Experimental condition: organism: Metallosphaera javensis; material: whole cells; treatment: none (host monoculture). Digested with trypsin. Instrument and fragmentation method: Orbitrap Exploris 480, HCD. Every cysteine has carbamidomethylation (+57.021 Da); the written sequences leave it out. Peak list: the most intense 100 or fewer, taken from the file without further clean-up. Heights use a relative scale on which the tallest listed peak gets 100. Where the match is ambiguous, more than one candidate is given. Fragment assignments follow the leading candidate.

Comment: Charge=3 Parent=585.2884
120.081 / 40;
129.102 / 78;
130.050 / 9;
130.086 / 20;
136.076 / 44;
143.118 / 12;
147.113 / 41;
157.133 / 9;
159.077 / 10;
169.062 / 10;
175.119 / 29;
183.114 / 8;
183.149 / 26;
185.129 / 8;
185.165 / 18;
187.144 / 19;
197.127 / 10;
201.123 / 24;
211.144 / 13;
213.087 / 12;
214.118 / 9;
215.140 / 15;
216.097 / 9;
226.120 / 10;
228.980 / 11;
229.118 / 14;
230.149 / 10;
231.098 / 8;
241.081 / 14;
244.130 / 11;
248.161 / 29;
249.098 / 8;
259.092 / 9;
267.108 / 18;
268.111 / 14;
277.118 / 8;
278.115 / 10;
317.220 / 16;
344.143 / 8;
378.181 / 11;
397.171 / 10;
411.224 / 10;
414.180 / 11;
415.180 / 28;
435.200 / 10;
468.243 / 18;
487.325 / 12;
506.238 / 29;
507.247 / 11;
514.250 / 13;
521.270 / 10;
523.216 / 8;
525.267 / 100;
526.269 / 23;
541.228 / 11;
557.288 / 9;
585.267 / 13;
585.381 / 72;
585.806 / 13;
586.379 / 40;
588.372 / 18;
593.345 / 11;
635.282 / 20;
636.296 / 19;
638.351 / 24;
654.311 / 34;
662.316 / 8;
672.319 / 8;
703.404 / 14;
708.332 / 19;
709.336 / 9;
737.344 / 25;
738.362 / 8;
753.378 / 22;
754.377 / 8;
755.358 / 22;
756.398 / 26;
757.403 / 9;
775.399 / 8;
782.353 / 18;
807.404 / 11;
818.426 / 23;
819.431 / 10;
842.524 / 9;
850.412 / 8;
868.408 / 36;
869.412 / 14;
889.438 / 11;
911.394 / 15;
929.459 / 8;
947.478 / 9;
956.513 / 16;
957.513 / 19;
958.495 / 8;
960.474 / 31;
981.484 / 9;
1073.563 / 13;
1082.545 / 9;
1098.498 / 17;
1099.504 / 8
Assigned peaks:
mz,ion
129.102,y1-H2O
130.086,y1-NH3
136.076,imm Y
147.113,y1
159.077,a2
169.062,b2-H2O
230.149,y2-H2O
248.161,y2
278.115,internal GGY
344.143,internal LDD
378.181,b7-H2O(2+)
411.224,y3
468.243,y4
525.267,y5
526.269,y5 iso1
541.228,b5-H2O
638.351,y6
654.311,b6-H2O
672.319,b6
753.378,y7
754.377,y7 iso1
755.358,b7-H2O
868.408,y8
869.412,y8 iso1
981.484,y9
1082.545,y10
1098.498,b10-H2O
1099.504,b10-H2O iso1
Suggested sequence: EGEDKITLDDIGGYTK
Estimated confidence: very strong
Modified residues: none
Mass error: +0.9 ppm
Observed mass: 1752.843 Da
Probable second peptide in the scan: NELHVDVEDDTGIGIK, charge 3, m/z 585.29; its peaks: y3 317.220, y5 487.325, y6 588.372, b6 708.332, b7 807.404, y8 818.426